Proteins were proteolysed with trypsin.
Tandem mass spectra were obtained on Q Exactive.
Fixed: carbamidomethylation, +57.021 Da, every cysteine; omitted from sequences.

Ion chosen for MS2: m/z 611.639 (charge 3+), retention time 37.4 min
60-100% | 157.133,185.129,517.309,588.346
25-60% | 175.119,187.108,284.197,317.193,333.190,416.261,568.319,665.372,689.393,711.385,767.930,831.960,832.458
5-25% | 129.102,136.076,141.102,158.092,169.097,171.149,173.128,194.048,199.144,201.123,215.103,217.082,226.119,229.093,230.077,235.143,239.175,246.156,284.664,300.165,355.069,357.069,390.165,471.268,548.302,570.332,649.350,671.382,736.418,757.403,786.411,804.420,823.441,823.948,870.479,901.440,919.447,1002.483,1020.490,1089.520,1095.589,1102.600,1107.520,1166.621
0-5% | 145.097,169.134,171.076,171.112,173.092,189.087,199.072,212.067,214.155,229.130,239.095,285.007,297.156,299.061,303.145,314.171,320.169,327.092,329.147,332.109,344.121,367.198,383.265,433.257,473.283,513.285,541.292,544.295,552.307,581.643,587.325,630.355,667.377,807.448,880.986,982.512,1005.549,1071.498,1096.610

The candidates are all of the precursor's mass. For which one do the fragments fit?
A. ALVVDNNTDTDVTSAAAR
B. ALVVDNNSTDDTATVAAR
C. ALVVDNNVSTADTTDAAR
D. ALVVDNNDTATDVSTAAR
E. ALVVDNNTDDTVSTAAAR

Candidate B: ALVVDNNSTDDTATVAAR.

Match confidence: 0.99
Ion assignments:
- y1, 175.12
- y2, 246.16
- y3, 317.19
- y4, 416.26
- y5, 517.31
- y6, 588.35
- y7, 689.39
- y8, 804.42
- y9, 919.45
- y10, 1020.49
- y11, 1107.52
- b2, 185.13
- b3, 284.20
- b4, 383.27
- y1-NH3, 158.09
- y2-NH3, 229.13
- y3-NH3, 300.17
- y6-H2O, 570.33
- y7-H2O, 671.38
- y8-H2O, 786.41
- y9-H2O, 901.44
- y10-H2O, 1002.48
- y11-H2O, 1089.52
- a2, 157.13
- int TA-CO, 145.10
- int ST-H2O, 171.08
- int VA, 171.11
- int VV-CO, 171.15
- int TA, 173.09
- int TV-CO, 173.13
- int VD-CO, 187.11
- int ST, 189.09
- int TD-H2O, 199.07
- int VV, 199.14
- int TV, 201.12
- int VD, 215.10
- int TD, 217.08
- int NN, 229.09
- int DN, 230.08
- int VVD, 314.17
- int VDN, 329.15
- int TDD, 332.11
- int DNN, 344.12
Probable second peptide in the scan: APQIYRPPTAAPPPAGAR/3 at m/z 611.00, with b2 169.10, b3 297.16, y5 471.27, y6 568.32, y7 665.37, y8 736.42, y9 807.45, y11 1005.55, b10 1095.59, y12 1102.60, b11 1166.62